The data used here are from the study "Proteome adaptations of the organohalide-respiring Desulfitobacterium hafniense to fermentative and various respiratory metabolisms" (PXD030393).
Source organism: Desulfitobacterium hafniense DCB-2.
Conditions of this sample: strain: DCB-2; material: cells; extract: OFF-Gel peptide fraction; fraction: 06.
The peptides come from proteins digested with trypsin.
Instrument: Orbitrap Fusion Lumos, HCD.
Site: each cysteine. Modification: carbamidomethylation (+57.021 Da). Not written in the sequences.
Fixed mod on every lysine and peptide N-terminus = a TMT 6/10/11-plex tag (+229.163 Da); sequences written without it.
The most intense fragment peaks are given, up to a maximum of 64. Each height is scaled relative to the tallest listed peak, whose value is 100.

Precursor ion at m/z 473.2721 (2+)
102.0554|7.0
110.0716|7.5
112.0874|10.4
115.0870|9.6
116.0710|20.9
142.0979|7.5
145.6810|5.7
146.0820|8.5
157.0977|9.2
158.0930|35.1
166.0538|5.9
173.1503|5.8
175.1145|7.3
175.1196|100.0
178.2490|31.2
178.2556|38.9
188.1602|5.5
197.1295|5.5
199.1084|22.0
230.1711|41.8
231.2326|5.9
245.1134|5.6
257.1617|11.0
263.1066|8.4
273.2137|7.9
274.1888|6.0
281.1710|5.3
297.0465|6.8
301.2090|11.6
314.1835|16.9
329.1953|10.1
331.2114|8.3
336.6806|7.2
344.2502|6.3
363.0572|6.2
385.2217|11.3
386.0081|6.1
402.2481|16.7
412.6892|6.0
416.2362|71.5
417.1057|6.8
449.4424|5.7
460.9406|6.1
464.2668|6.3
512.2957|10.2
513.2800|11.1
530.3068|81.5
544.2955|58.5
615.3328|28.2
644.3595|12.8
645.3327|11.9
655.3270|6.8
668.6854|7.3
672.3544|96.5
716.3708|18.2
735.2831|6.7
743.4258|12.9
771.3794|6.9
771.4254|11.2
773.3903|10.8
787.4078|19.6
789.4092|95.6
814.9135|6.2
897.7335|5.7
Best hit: ADQAGVR
Posterior probability: 0.99
Not ruled out: nothing close
Formula: C36[13C]4H69N12[15N]O13; Calculated monoisotopic mass: 944.5242 Da; Error: +5.7 ppm; Intensity explained: 60%; Bond coverage: 6 of 6; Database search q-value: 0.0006; Stretches of unproven order: none
What each peak is: 175.1196 -> y1 +R; 274.1888 -> y2 +V; 331.2114 -> y3 +G; 402.2481 -> y4 +A; 530.3068 -> y5 +Q; 645.3327 -> y6 +D; 301.2090 -> b1 +A; 416.2362 -> b2 +D; 544.2955 -> b3 +Q; 615.3328 -> b4 +A; 672.3544 -> b5 +G; 771.4254 -> b6 +V; 158.0930 -> y1-NH3; 257.1617 -> y2-NH3; 314.1835 -> y3-NH3; 385.2217 -> y4-NH3; 513.2800 -> y5-NH3; 655.3270 -> b5-NH3; 273.2137 -> a1; 644.3595 -> a5; 743.4258 -> a6; 464.2668 -> precursor-H2O^2; 157.0977 -> int GV; 112.0874 -> imm(R-NH3); 230.1711 -> intact tag